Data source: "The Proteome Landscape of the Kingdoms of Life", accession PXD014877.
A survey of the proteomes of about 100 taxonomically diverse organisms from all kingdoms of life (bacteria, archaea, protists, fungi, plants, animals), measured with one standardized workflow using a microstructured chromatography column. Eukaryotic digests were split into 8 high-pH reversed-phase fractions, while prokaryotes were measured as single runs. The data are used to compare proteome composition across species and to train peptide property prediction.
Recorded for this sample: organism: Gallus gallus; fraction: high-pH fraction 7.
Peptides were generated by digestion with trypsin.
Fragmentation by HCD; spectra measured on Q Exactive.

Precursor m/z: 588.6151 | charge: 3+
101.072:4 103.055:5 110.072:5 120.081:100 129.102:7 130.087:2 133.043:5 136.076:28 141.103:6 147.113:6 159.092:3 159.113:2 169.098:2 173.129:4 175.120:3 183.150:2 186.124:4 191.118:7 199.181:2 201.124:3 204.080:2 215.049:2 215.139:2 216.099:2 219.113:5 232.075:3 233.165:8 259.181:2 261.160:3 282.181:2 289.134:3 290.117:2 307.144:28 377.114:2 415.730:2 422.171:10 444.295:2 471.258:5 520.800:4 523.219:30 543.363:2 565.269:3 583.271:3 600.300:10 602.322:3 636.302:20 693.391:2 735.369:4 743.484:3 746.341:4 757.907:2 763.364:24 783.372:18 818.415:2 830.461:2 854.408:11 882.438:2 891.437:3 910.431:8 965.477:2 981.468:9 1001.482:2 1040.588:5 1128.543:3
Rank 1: K[Carbamidomethyl]IGDEYFAFITDC[Carbamidomethyl]K - 60%; else [Carbamidomethyl]-KIGDEYFAFITDC[Carbamidomethyl]K - 25%
Localization is not certain.
Protein match: T-complex protein 1 subunit gamma (CCT3, A0A8V1ACX6)
Protein positions: 354-367
Measured neutral mass: 1762.823 Da
Fragment assignments (top candidate): 120.081: immonium F, 523.219: y4, 136.076: immonium Y, 307.144: y2, 763.364: b6, 636.302: y5, 783.372: y6, 854.408: y7, 600.300: b5, 422.171: y3, 981.468: b8, 910.431: b7, 233.165: FI-CO internal, 129.102: y1-H2O, 191.118: FA-CO internal, 141.103: b2-H2O 2+, 147.113: y1, 133.043: immonium C(cam), 219.113: FA internal, 471.258: b4, 735.369: a6, 746.341: b6-NH3, 583.271: b5-NH3, 1128.543: b9, 261.160: FI internal, 289.134: y2-H2O, 215.139: IT internal, 130.087: y1-NH3, 882.438: a7, 282.181: b2-NH3, 290.117: y2-NH3, 377.114: TDC[Carbamidomethyl] internal, 1001.482: y8